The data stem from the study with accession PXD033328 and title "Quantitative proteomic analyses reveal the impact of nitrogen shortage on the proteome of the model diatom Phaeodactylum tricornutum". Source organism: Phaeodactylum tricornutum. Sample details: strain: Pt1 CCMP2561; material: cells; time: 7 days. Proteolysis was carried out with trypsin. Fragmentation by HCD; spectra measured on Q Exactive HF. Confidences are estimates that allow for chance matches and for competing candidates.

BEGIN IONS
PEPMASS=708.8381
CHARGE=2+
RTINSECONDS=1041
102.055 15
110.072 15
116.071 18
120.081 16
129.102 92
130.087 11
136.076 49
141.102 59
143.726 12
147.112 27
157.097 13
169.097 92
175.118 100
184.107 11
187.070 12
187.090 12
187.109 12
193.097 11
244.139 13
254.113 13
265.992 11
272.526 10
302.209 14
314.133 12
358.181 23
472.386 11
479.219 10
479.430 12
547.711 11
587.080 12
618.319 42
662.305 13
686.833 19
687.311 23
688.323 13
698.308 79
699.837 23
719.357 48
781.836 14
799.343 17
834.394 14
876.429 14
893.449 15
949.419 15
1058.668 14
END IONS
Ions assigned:
y1 +R: 175.118
y6: 618.319
y8 +DT: 834.394
y9 +D: 949.419
b6: 698.308
y2-H2O: 244.139
parent-H2O^2+: 699.837
internal-DTP: 314.133
Leading candidate: (-17.03)-QSLRDDTPASTSR
How sure: strong, 90%
Lower-ranked matches: none found
Mods: cyclisation to pyroglutamate on the N-terminus
Elemental formula: C56H93N19O24
Monoisotopic mass: 1415.6641 Da
Mass error: -1.7 ppm
Explained intensity: 27%
Bond coverage: 5 of 12
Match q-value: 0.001
Protein match: Uncharacterized protein (PTTT1_LOCUS36036, A0A8J9X9F3)
Taxon: Phaeodactylum tricornutum